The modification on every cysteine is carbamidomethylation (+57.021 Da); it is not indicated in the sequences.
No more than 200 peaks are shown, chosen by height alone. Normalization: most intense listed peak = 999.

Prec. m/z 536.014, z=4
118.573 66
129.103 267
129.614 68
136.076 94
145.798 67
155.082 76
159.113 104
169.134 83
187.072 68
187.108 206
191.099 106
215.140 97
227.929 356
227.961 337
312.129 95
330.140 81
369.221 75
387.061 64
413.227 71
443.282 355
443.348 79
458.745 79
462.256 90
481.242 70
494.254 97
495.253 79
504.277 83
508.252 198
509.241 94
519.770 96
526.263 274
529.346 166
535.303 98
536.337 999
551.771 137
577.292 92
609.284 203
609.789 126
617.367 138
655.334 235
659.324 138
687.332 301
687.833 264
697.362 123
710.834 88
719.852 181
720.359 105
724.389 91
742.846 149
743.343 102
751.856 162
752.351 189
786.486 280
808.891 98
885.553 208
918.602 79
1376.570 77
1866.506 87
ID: QGGSPVIEGVDDAKEM[+15.9949]VHTR [99%]
Elemental formula: C88H145N27O33S
Matched intensity: 39%
Bonds covered: 10 of 19
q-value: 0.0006
Precursor neutral mass: 2140.027 Da
Fragment ions: 312.129 (b4-H2O), 330.140 (b4), 413.227 (y3), 458.745 (y7²⁺), 462.256 (y8-CH4SO²⁺), 494.254 (y8²⁺), 508.252 (b6-H2O), 509.241 (b6-NH3), 519.770 (y9-CH4SO²⁺), 526.263 (b6), 551.771 (y9²⁺), 609.284 (y10²⁺), 609.789 (y10²⁺ iso1), 655.334 (y12-CH4SO²⁺), 659.324 (y5), 687.332 (y12²⁺), 687.833 (y12²⁺ iso1), 719.852 (y13-CH4SO²⁺), 720.359 (y13-CH4SO²⁺ iso1), 742.846 (y13-H2O²⁺), 743.343 (y13-H2O²⁺ iso1), 751.856 (y13²⁺), 752.351 (y13²⁺ iso1)

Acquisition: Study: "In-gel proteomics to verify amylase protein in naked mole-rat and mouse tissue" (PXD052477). Species in the dataset: Mus musculus and Heterocephalus glaber. Sample conditions: extract: in-gel tryptic digest. Protease used: trypsin. MS/MS on Orbitrap Exploris 480, fragmentation by HCD.